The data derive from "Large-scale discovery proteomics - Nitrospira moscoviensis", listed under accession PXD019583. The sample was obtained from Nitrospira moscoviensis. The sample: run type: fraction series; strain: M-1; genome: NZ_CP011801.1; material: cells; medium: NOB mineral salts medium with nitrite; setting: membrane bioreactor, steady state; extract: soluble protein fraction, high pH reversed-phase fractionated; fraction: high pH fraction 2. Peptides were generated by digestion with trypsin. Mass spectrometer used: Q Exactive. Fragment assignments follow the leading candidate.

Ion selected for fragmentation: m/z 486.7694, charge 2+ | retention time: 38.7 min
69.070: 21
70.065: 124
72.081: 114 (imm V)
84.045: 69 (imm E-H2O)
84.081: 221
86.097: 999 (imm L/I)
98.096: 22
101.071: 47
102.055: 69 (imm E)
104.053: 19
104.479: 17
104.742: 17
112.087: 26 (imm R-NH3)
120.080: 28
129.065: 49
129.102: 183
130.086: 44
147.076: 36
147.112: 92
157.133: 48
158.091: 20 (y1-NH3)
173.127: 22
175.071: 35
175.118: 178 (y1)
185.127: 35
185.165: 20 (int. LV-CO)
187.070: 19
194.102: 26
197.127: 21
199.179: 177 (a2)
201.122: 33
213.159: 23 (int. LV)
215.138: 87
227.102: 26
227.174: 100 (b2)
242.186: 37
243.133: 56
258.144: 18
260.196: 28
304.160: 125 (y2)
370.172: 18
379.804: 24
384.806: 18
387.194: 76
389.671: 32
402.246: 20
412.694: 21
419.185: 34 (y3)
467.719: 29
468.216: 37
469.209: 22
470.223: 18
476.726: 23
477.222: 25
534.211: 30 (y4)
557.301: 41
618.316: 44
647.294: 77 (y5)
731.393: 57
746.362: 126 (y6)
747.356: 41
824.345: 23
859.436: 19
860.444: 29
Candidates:
#1 ILVIDDER, probability 99%
Elemental formula: C42H73N11O15
Calculated mass: 971.5288 Da
Precursor mass error: -4.6 ppm
Share of listed intensity explained: 52%
Backbone bonds with an ion: 6 of 7
Protein: Response regulator receiver domain (NITMOv2_3262, A0A0K2GGA3)
Residues: 4-11
Organism: Nitrospira moscoviensis
Order not shown by the fragments: none